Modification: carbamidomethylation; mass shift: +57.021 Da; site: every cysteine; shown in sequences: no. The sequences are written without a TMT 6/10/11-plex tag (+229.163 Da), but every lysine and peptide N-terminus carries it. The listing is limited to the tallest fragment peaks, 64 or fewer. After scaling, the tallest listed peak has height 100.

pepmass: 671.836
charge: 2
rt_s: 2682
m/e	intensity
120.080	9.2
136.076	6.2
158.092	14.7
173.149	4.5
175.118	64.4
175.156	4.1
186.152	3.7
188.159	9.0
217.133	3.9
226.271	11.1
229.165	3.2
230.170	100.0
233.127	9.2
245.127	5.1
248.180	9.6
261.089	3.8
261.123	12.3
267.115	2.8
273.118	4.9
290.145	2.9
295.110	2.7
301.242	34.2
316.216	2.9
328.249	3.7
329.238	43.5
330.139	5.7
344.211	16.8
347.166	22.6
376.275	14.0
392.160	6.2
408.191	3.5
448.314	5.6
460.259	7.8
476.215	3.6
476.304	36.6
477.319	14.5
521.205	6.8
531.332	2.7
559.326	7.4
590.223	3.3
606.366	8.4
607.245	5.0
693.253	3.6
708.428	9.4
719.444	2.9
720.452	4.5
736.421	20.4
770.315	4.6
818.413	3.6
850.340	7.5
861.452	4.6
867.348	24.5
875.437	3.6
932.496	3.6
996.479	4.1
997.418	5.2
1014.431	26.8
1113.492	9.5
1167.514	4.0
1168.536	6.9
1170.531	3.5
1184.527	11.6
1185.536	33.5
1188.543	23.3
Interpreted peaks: 175.118 is y1 +R; 290.145 is y2 +D; 347.166 is y3 +G; 607.245 is y5 +ME; 770.315 is y6 +Y; 1014.431 is y8 +FP; 329.238 is b1 +V; 476.304 is b2 +F; 736.421 is b4 +PY; 158.092 is y1-NH3; 273.118 is y2-NH3; 330.139 is y3-NH3; 590.223 is y5-NH3; 850.340 is y7-NH3; 301.242 is a1; 448.314 is a2; 708.428 is a4; 217.133 is int(FP-CO); 233.127 is int(PY-CO); 245.127 is int(FP); 261.089 is int(ME); 261.123 is int(PY); 267.115 is int(YM-CO); 295.110 is int(YM); 392.160 is int(PYM); 408.191 is int(FPY); 521.205 is int(PYME); 693.253 is int(PYMEGD); 120.080 is immonium F; 136.076 is immonium Y; 230.170 is intact tag
Potential peptides:
  VFPYMEGDR (secure)
Calculated monoisotopic mass: 1341.6590 Da | Share of listed intensity explained: 64% | Bond coverage: 7 of 8 | Source protein: Histone-lysine N-methyltransferase NSD2 (NSD2, O96028) | Organism: Homo sapiens | Precursor neutral mass: 1341.657 Da | Order taken from the database: M5-E6

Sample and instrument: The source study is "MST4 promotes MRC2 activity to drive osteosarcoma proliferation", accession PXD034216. Sample organism: Homo sapiens. Conditions of this sample: strain: SaOS-2; material: osteosarcoma cells; tmt mix: MST4 overexpression and empty vector control, three replicates each. Proteins were subjected to digestion with trypsin. Instrument: Orbitrap Fusion, HCD.